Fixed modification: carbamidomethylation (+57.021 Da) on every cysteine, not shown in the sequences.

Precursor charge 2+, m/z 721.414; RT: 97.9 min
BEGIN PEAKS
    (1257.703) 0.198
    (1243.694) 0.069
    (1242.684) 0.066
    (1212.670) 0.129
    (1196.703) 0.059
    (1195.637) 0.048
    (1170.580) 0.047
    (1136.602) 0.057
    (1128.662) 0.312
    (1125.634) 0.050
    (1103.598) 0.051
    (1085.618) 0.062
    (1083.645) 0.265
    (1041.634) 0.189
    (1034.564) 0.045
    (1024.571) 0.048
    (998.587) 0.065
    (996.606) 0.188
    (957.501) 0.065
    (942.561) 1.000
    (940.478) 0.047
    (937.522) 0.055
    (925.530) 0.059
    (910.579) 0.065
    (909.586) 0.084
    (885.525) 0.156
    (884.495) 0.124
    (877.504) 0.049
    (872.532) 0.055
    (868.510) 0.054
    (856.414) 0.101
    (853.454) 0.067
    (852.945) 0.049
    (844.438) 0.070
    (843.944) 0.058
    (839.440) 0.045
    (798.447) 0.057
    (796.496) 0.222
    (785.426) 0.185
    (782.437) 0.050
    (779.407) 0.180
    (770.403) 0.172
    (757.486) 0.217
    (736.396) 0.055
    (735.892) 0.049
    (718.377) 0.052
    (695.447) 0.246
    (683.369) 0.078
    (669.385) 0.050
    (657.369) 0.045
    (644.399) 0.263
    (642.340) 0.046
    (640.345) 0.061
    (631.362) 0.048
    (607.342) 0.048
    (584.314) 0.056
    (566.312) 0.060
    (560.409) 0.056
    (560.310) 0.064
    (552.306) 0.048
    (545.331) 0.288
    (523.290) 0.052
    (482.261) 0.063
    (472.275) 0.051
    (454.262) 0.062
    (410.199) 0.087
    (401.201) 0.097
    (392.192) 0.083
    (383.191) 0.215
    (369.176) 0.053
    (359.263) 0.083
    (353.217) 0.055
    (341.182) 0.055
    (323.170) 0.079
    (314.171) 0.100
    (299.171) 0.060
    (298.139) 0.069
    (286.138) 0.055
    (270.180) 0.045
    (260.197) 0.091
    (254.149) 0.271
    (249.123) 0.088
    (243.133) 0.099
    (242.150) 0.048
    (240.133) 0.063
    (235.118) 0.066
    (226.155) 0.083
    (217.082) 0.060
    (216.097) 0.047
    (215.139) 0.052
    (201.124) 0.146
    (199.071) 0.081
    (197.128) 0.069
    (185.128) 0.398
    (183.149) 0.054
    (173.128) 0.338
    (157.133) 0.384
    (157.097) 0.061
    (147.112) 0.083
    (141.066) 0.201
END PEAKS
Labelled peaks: 942.561: y9; 185.128: b2; 157.133: a2; 1128.662: y11; 545.331: y5; 644.399: y6; 757.486: y7; 383.191: b4-18; 1257.703: y12; 1041.634: y10; 885.525: y8; 314.171: b3; 401.201: b4; 260.197: y2; 147.112: y1; 359.263: y3; 482.261: b5-18; 299.171: int GQI; 925.530: y9-17; 798.447: b8; 286.138: int VGE; 868.510: y8-17; 270.180: int IVG
Best candidate: ALQ[+0.9840]SVGQIVGEVLK
ID confidence: 0.99
Other candidates: nothing close
Molecular formula: C64H112N16O21
Calculated mass: 1440.8188 Da
Share of listed intensity explained: 41%
Backbone bonds with an ion: 11 of 13
From protein: 26S proteasome regulatory subunit 10B (PSMC6, P62333)
Taxon: Homo sapiens
Measured neutral mass: 1440.813 Da
Order not fixed by the main ion series: A1-L2, G10-E11

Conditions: Organism(s): Homo sapiens. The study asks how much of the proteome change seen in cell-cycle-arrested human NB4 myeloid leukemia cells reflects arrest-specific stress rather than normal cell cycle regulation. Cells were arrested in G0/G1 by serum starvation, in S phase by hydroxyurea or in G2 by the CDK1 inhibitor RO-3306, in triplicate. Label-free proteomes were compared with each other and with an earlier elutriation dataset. Urea lysis, TCEP/iodoacetamide, Lys-C then trypsin digestion, C18 desalting, hSAX fractionation pooled into 4 fractions; nanoLC C18 50 cm, 220 min gradient, Q Exactive Top10 HCD, label-free quantification. Conditions of this sample: strain: NB4; material: cells; medium: RPMI-1640; method: label-free nanoLC-MS/MS, Q Exactive, Top10 HCD. The protease used was trypsin. Fragmentation type: HCD.